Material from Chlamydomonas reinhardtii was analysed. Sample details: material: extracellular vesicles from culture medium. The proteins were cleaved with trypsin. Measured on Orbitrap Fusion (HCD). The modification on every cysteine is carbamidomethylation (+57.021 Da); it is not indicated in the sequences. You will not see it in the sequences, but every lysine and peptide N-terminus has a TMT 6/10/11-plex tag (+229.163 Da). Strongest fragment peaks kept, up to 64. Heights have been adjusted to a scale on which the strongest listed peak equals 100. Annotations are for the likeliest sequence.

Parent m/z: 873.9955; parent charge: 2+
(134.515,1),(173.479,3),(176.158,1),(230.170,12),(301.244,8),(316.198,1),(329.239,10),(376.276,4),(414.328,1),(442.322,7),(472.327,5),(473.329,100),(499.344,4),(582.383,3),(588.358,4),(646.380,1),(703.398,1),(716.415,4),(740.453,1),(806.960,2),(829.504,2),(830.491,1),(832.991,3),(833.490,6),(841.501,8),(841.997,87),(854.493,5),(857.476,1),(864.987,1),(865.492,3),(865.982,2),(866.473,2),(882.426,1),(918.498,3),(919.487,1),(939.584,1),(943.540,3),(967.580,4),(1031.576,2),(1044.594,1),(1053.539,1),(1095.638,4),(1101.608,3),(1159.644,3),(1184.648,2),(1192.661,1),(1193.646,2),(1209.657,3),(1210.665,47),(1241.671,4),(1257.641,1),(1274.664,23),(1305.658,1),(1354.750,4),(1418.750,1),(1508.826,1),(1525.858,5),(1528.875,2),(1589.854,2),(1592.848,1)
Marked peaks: cleaved tag (230.170), a1 (301.244), b1 (329.239), y1 (376.276), a2 (414.328), b2 (442.322), y2 (473.329), b3 (499.344), b4-CH4SO (582.383), y3 (588.358), b4 (646.380), b5 (703.398), y4 (716.415), b6-CH4SO (740.453), y5 (829.504), parent-CH4SO 2+ (841.997), b7-CH4SO (854.493), parent-H2O 2+ (864.987), parent-H2O 2+ 13C (865.492), b7 (918.498), y6 (943.540), b8-CH4SO (967.580), b8 (1031.576), y7 (1044.594), b9-CH4SO (1095.638), y8 (1101.608), b9 (1159.644), y9-CH4SO (1184.648), b10-CH4SO (1210.665), y10-CH4SO (1241.671), b10-NH3 (1257.641), b10 (1274.664), y10 (1305.658), y11-CH4SO (1354.750), y11 (1418.750)
Top hit: VLGM(+15.99)GTNIQDPK [near certain, 99%]
Intensity explained: 86% | Observed mass: 1745.976 Da